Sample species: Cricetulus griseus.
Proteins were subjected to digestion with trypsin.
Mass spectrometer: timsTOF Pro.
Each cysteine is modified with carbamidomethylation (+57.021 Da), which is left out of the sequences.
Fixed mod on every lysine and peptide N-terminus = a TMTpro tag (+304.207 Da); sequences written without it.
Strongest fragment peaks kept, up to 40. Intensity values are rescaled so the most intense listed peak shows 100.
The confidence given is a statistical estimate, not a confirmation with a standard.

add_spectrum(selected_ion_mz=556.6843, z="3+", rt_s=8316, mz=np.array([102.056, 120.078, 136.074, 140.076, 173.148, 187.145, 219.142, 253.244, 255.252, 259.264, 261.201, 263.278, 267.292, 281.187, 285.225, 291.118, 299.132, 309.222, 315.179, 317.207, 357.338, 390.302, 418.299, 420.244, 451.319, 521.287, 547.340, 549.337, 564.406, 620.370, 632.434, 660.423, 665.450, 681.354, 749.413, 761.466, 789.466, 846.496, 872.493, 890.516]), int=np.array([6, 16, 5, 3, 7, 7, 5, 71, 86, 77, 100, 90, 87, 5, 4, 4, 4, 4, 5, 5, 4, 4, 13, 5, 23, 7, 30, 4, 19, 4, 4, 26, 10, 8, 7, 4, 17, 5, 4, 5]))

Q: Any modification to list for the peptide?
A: No modifications to list.

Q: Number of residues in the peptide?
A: Peptide length = 9 residues.

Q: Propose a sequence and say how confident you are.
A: {"LELETLTLK": "99%"}

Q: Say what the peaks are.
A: 102.056 -> imm E | 390.302 -> a1 | 418.299 -> b1 | 451.319 -> y1 | 547.340 -> b2 | 564.406 -> y2 | 632.434 -> a3 | 660.423 -> b3 | 665.450 -> y3 | 761.466 -> a4 | 789.466 -> b4 | 890.516 -> b5

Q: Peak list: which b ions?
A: b1, b2, b3, b4 and b5.

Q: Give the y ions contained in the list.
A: y1, y2 and y3.